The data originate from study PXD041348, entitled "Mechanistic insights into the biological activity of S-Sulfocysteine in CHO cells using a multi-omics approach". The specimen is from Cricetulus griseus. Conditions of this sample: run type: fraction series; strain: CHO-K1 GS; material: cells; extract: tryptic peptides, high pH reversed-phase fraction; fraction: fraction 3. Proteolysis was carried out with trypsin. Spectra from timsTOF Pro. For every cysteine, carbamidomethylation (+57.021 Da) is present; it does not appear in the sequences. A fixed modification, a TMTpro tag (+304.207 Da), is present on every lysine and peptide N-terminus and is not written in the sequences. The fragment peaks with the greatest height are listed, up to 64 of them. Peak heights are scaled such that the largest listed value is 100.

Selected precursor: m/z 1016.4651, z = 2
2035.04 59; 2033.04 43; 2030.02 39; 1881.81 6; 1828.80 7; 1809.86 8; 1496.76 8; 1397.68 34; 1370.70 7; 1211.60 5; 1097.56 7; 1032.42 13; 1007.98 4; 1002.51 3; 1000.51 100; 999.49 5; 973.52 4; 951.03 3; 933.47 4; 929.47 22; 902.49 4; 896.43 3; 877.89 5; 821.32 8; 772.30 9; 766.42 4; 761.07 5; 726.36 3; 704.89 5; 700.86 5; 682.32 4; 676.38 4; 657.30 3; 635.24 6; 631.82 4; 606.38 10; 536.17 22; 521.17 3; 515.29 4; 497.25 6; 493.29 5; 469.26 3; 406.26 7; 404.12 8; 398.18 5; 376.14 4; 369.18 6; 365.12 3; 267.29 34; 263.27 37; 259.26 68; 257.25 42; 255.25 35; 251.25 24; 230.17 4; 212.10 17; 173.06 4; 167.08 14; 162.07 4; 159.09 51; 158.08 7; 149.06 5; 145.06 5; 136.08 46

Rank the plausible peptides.
  TSLCYAPNWVCDGAN (99%)

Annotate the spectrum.
136.08  immonium Y
159.09  immonium W
376.14  y4
404.12  internal CDGA
406.26  b1
493.29  b2
497.25  internal PNWV
536.17  y5
606.38  b3
635.24  y6
766.42  b4
772.30  internal PNWVCD
821.32  y7
929.47  b5
1000.51  b6
1032.42  y9
1097.56  b7
1211.60  b8
1397.68  b9
1496.76  b10
1828.80  b13